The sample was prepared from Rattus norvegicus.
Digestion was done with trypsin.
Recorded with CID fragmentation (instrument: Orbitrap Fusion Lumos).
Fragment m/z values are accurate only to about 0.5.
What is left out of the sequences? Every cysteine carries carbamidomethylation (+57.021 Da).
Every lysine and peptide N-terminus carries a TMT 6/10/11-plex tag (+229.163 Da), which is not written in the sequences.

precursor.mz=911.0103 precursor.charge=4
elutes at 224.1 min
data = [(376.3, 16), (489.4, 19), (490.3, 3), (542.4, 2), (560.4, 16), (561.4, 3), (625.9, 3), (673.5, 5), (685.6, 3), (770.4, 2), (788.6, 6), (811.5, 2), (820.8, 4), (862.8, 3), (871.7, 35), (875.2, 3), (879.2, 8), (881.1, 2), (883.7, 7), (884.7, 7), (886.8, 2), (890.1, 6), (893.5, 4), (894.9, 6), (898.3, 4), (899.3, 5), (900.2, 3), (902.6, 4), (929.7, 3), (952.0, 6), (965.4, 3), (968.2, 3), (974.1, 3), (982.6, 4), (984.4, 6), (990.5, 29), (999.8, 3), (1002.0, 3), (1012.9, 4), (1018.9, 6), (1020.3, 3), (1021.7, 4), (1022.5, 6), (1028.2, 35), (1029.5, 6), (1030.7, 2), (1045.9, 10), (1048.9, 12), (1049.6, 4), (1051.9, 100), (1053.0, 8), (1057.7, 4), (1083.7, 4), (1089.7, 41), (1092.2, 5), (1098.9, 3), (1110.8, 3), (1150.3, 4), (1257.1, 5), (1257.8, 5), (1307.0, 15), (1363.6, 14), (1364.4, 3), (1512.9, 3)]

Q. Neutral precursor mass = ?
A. The m/z less the proton mass (1.00728), all multiplied by 4, is 3640.012 Da.

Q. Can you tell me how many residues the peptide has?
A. Residues: 27.

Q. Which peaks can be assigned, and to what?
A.
m/z 376.3: y1
m/z 489.4: y2
m/z 560.4: y3
m/z 673.5: y4
m/z 788.6: y5
m/z 770.4: b5
m/z 883.7: b6
m/z 982.6: b7
m/z 1512.9: b12
m/z 1048.9: b15²⁺
m/z 1092.2: b16²⁺
m/z 1307.0: b20²⁺
m/z 1363.6: b21²⁺
m/z 542.4: y3-H2O
m/z 490.3: y2+i
m/z 561.4: y3+i

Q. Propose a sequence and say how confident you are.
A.
- EIGQLIVQSAEDPEKSDSQVIQDIALK	99%

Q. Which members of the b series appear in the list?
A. b5, b6, b7, b12, b15, b16, b20 and b21.

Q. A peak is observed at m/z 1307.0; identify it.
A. For m/z 1307.0, the assignment is b20²⁺: the first 20 residues (EIGQLIVQSAEDPEKSDSQV), charge 2+.

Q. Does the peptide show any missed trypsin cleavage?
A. 1 missed, following K15.

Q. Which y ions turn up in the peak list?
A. y1, y2, y3, y4 and y5.